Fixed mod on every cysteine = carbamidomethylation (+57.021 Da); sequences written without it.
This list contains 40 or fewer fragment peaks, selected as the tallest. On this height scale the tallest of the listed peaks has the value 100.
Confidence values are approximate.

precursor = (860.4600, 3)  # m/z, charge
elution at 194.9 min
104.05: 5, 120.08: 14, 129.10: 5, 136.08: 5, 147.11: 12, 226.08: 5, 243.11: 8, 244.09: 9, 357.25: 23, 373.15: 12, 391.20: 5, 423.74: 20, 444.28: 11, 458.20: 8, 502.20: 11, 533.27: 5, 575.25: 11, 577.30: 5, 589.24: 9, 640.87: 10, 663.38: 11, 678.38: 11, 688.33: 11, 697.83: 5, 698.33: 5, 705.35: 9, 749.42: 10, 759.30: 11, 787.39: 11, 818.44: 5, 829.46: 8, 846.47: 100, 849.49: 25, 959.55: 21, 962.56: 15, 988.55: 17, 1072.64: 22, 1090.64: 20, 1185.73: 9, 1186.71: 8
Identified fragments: 147.11 -> y1 +K; 357.25 -> y3 +PL; 444.28 -> y4 +S; 678.38 -> y6 +SF; 749.42 -> y7 +A; 846.47 -> y8 +P; 423.74 -> y8++; 959.55 -> y9 +I; 1072.64 -> y10 +L; 1185.73 -> y11 +L; 129.10 -> y1-H2O; 575.25 -> b5-H2O; 688.33 -> b6-H2O; 243.11 -> int QN; 391.20 -> int NYL; 458.20 -> int SQQN; 104.05 -> immonium M; 120.08 -> immonium F; 136.08 -> immonium Y
Leading candidate: ESVNYLVSQQNMLLIPASFSPLK as its M+1 isotope
Confidence in the match: 90%
PTMs: none; Elemental formula: C117H188N28O35S; Calculated mass: 2577.3513 Da; Cleavages seen: 9 of 22; Species: Homo sapiens; Neutral mass: 2578.358 Da (M+1 peak)

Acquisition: Biological source: Homo sapiens. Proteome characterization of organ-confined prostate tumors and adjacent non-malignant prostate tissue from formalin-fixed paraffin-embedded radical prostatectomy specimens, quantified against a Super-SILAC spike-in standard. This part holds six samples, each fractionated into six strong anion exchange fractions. Recorded for this sample: material: prostate tissue, FFPE radical prostatectomy; method: Super-SILAC spike-in standard, Q Exactive; extract: whole cell protein extract, FASP digest, SAX fractionation. The proteins were cleaved with trypsin. Fragmentation by HCD.